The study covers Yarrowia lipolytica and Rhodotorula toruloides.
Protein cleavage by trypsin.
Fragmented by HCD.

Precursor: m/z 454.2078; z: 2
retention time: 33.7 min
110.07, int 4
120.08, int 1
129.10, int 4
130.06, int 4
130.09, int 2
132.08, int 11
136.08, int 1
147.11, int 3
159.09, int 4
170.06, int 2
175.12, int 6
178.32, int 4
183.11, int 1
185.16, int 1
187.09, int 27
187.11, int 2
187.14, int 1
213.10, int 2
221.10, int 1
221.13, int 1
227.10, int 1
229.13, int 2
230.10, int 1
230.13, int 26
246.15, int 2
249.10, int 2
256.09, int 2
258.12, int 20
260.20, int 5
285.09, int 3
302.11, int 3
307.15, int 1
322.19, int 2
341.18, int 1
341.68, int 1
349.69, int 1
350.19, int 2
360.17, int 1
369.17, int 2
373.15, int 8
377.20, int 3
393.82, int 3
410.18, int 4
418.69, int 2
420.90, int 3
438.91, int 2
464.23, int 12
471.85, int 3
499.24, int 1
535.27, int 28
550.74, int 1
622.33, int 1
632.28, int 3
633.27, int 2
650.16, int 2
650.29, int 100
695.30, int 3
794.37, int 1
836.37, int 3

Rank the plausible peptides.
AWDASMAR
Probability: 99%

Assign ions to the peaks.
- y1, 175.12
- y2, 246.15
- y3, 377.20
- y4, 464.23
- y5, 535.27
- y6, 650.29
- y7, 836.37
- y7²⁺, 418.69
- b2, 258.12
- b3, 373.15
- y2-NH3, 229.13
- y3-NH3, 360.17
- y6-H2O, 632.28
- y7-NH3²⁺, 410.18
- a2, 230.13
- internal-WD, 302.11
- immonium W, 159.09

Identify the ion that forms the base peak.
Ion y6 is the peak at m/z 650.29: the last 6 residues (DASMAR), charge 1+.

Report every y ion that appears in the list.
y1, y2, y3, y4, y5, y6 and y7.

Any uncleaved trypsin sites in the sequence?
No missed sites.